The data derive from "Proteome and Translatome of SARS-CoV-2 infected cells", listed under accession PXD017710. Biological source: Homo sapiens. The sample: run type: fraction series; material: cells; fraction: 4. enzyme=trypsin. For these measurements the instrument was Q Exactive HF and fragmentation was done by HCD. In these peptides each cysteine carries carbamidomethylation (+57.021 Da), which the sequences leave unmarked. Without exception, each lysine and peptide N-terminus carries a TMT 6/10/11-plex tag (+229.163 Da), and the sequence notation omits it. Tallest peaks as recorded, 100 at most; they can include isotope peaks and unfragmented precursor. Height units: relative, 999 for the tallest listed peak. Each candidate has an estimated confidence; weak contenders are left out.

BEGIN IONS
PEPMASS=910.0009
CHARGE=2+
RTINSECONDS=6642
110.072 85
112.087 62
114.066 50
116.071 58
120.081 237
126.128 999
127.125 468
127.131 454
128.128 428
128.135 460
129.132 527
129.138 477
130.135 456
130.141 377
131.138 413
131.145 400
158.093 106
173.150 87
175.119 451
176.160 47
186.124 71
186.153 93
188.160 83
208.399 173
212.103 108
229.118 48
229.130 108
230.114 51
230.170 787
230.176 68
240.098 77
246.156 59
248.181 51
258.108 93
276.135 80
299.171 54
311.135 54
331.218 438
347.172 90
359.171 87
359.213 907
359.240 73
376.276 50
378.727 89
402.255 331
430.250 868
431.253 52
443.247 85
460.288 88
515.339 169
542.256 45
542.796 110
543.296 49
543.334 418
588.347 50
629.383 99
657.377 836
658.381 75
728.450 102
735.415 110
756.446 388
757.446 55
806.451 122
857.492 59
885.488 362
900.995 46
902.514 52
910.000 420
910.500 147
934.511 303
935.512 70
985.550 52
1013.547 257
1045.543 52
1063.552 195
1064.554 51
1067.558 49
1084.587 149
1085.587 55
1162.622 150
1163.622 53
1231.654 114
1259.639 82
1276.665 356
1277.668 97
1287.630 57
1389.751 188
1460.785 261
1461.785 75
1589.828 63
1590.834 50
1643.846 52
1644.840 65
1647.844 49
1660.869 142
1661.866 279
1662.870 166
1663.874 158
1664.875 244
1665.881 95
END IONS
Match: EAINVEQAFQTIAR (99%)
Calculated monoisotopic mass: 1817.9839 Da
Bonds covered: 13 of 13
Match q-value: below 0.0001
Source protein: Ras-related protein Rab-7a (RAB7A, P51149)
Location: 158-171
Species: Homo sapiens
Precursor neutral mass: 1817.987 Da
Ion assignments:
m/z 126.128: reporter
m/z 359.213: b1
m/z 430.250: b2
m/z 657.377: b4
m/z 230.170: whole tag
m/z 129.132: reporter
m/z 129.138: reporter
m/z 127.125: reporter
m/z 128.135: reporter
m/z 130.135: reporter
m/z 127.131: reporter
m/z 175.119: y1
m/z 331.218: a1
m/z 128.128: reporter
m/z 910.000: precursor^2
m/z 543.334: b3
m/z 131.138: reporter
m/z 131.145: reporter
m/z 756.446: b5
m/z 130.141: reporter
m/z 885.488: b6
m/z 1276.665: y11
m/z 402.255: a2
m/z 934.511: y8
m/z 1013.547: b7
m/z 120.081: F immonium
m/z 1063.552: y9
m/z 1389.751: y12
m/z 515.339: a3
m/z 1162.622: y10
m/z 1084.587: b8
m/z 910.500: precursor^2 13C
m/z 806.451: y7
m/z 1231.654: b9
m/z 735.415: y6
m/z 212.103: int(QT-H2O)
m/z 229.130: y2-NH3
m/z 158.093: y1-NH3
m/z 728.450: a5
m/z 629.383: a4
m/z 1277.668: y11 13C
m/z 258.108: int(EQ)
m/z 347.172: int(QAF)
m/z 460.288: y4
m/z 1259.639: y11-NH3
m/z 276.135: int(FQ)
m/z 240.098: int(EQ-H2O)
m/z 658.381: b4 13C
m/z 359.240: y3
m/z 935.512: y8 13C
m/z 112.087: R-NH3 immonium
m/z 857.492: a6
m/z 246.156: y2
m/z 757.446: b5 13C
m/z 1085.587: b8 13C
m/z 299.171: int(AIN)
m/z 1163.622: y10 13C
m/z 985.550: a7
m/z 1045.543: y9-H2O
m/z 431.253: b2 13C
m/z 230.114: int(QT)
m/z 1064.554: y9 13C
m/z 588.347: y5
m/z 1067.558: b8-NH3
m/z 229.118: int(VE)
m/z 900.995: precursor-H2O^2